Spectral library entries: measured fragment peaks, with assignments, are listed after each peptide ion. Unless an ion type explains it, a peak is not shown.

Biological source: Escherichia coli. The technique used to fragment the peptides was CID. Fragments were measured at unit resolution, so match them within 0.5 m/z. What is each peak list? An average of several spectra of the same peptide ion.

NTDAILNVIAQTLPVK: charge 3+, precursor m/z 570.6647
1. 343.3|610 <y3>
2. 412.3|147 <b8-H2O++>
3. 421.4|289 <b8++>
4. 435.4|141 <y8++>
5. 456.3|547 <y4>
6. 457.4|136 <y4 iso1>
7. 468.7|176 <b9-H2O++>
8. 477.9|321 <b9++>
9. 504.4|183 <b10-H2O++>
10. 513.4|218 <b10++>
11. 515.2|188 <b5>
12. 542.2|72 <y10++>
13. 577.4|67 <b11++>
14. 610.2|101 <b6-H2O>
15. 619.0|370 <b12-H2O++>
16. 628.0|962 <b12++>
17. 675.5|862 <b13-H2O++>
18. 681.5|87 <y13-H2O++>
19. 684.6|504 <b13++>
20. 725.4|130 <b7-NH3>
21. 726.5|70 <b7-NH3 iso1>
22. 732.9|137 <b14++>
23. 742.5|310 <b7>
24. 747.8|583 <y14++>
25. 756.5|999 <y7>
26. 757.4|239 <y7 iso1>
27. 823.4|182 <b8-H2O>
28. 841.4|622 <b8>
29. 869.6|472 <y8>
30. 937.6|74 <b9-NH3>
31. 954.6|126 <b9>
32. 1236.6|72 <b12-H2O>
Posterior probability: 99%

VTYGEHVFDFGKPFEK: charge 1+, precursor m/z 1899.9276
1. 933.7|438 <b8>
2. 934.7|152 <b8 iso1>
3. 967.7|175 <y8>
4. 1048.4|391 <b9>
5. 1049.5|175 <b9 iso1>
6. 1114.7|350 <y9>
7. 1177.4|251 <b10-H2O>
8. 1196.7|228 <y10-NH3>
9. 1350.8|245 <y11>
10. 1380.5|543 <b12>
11. 1381.5|345 <b12 iso1>
12. 1536.7|327 <y13>
13. 1624.8|228 <b14>
14. 1754.1|999 <b15>
Posterior probability: 99%